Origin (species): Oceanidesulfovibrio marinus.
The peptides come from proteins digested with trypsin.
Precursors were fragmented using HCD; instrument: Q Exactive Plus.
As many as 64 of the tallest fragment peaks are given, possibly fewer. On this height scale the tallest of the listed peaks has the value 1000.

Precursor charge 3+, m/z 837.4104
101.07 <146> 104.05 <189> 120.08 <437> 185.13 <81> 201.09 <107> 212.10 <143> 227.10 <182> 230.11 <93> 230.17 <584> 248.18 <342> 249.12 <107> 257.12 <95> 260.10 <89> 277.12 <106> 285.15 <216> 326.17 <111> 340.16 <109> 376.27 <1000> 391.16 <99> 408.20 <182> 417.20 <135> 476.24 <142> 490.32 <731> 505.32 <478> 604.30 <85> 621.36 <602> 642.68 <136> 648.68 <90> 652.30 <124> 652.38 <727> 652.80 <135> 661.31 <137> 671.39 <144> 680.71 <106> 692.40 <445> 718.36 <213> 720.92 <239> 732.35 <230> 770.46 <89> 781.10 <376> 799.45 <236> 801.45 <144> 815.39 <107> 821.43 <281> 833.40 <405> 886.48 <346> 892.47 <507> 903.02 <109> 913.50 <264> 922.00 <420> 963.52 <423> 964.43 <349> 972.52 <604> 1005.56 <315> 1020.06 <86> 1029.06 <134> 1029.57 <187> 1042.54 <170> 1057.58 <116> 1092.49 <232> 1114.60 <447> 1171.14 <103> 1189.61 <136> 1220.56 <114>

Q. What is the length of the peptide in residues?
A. 16 residues long.

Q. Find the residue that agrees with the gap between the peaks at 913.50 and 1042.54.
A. The peaks are 129.04 apart, matching glutamate (E) with residue mass 129.04.

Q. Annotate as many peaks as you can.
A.
imm. Q 101.07
imm. M 104.05
imm. F 120.08
whole tag 230.17
y1 376.27
int FEN 391.16
b2 476.24
y2 505.32
b3 604.30
y3 652.38
b4 732.35
y4 799.45
b5-18 815.39
b5 833.40
y5 913.50
y6 1042.54
b7 1092.49
y7 1189.61
b8 1220.56

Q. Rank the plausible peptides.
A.
  (tmt)-MDQQTMQQTFENFFEK(tmt), confident

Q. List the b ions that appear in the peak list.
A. b2, b3, b4, b5, b7 and b8.